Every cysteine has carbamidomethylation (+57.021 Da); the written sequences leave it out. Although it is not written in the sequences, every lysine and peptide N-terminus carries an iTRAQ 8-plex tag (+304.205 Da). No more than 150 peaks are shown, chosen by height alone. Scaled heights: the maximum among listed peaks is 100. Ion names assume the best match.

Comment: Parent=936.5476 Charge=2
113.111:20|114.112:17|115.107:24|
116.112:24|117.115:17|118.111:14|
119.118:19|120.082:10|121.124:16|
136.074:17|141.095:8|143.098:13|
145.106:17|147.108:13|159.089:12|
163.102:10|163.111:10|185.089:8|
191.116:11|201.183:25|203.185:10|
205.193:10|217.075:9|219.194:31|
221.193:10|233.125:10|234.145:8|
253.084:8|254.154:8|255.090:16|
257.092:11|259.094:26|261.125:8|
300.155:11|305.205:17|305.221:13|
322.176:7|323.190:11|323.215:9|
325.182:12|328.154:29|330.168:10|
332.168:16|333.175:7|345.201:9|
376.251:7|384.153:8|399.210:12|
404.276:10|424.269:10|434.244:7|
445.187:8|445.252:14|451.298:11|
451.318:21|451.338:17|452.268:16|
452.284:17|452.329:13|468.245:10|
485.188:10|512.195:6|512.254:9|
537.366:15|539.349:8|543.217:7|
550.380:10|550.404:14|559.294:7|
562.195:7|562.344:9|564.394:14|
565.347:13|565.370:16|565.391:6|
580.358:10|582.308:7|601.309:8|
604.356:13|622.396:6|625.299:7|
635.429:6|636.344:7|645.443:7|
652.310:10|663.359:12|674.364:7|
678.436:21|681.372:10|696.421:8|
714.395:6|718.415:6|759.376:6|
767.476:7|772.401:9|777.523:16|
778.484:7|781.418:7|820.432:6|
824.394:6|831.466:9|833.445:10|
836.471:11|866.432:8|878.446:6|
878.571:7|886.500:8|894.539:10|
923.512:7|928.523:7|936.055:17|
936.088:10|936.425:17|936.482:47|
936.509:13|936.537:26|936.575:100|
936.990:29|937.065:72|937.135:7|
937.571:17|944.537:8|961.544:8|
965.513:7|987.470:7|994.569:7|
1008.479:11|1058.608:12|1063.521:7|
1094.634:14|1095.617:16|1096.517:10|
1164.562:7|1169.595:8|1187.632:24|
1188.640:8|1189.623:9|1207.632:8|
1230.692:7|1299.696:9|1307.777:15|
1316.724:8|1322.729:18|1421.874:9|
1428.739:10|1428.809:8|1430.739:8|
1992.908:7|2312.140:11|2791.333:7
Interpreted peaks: 113.11 is reporter ion, 114.11 is reporter ion, 115.11 is reporter ion, 116.11 is reporter ion, 117.12 is reporter ion, 118.11 is reporter ion, 119.12 is reporter ion, 451.32 is y1, 452.28 is b1, 537.37 is a2, 550.38 is y2, 565.37 is b2, 678.44 is b3, 777.52 is b4, 778.48 is y4, 878.57 is b5, 994.57 is y6, 1094.63 is b7, 1095.62 is y7, 1307.78 is y9, 1322.73 is b9
Leading candidate: FILVTTDLDVK
Assignment confidence: near certain
Molecular formula: C73[13C]14H146N18[15N]2O24
Precursor mass error: -22.6 ppm
Share of listed intensity explained: 18%
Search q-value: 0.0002
Order not fixed by the main ion series: T6-D7, L8-D9

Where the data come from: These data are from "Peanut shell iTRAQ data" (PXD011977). Sample species: Arachis hypogaea. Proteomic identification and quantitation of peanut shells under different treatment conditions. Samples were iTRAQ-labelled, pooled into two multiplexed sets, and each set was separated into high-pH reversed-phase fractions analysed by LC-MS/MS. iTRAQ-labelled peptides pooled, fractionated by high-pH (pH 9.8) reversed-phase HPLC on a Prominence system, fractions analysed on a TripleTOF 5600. Conditions of this sample: run type: fraction series; material: shell; extract: high-pH reversed-phase peptide fraction; itraq channels: mixed treatment conditions. The sample was digested using trypsin. Instrument = TripleTOF 5600.